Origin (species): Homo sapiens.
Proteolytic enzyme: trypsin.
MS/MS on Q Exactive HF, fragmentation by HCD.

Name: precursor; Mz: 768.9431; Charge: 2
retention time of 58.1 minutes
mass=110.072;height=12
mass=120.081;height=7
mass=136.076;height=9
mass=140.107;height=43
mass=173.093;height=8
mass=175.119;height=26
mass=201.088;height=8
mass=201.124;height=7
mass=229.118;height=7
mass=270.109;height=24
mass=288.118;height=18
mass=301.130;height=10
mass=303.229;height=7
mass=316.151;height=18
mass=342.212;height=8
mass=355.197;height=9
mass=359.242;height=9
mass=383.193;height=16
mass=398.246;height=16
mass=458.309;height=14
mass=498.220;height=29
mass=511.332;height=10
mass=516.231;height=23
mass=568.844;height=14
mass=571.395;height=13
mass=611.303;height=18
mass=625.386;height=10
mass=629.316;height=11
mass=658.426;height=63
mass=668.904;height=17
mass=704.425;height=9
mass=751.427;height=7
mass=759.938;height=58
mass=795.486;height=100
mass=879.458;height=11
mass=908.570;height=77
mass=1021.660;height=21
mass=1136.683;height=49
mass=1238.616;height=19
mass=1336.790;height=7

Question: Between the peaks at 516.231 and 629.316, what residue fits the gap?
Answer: The difference is 113.085, which corresponds to leucine or isoleucine (L/I), residue mass 113.084.

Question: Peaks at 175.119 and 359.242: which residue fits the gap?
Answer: The observed gap, 184.123, agrees with the residue mass of lysine (K) with propionylation, 184.121.

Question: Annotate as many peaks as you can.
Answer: 795.486 -> y6 | 908.570 -> y7 | 658.426 -> y5 | 759.938 -> parent-H2O++ | 1136.683 -> y9 | 498.220 -> b5-H2O | 175.119 -> y1 | 270.109 -> b3-H2O | 516.231 -> b5 | 1021.660 -> y8 | 288.118 -> b3 | 611.303 -> b6-H2O | 316.151 -> int SID | 668.904 -> y11++ | 398.246 -> y6++ | 383.193 -> b4-H2O | 568.844 -> y9++ | 458.309 -> y3 | 571.395 -> y4 | 110.072 -> Imm-H | 879.458 -> b8 | 629.316 -> b6 | 511.332 -> y8++ | 625.386 -> y10++ | 359.242 -> y2 | 704.425 -> y12++ | 201.088 -> b2 | 342.212 -> y2-NH3 | 173.093 -> a2 | 1336.790 -> y11 | 229.118 -> int ID | 201.124 -> int SI

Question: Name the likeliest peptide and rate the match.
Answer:
* EASIDILHSIVK[Propionyl]R [90%]

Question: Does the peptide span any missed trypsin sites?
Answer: Zero.

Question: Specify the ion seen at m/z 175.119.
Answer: The peak at m/z 175.119 is y1: the last residue (R), charge 1+.

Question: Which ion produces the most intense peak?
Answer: The ion at m/z 795.486 is y6, corresponding to the last 6 residues (HSIVKR), charge 1+.

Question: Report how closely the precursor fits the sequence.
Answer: The expected m/z is 768.9408, making the error +2.9 ppm.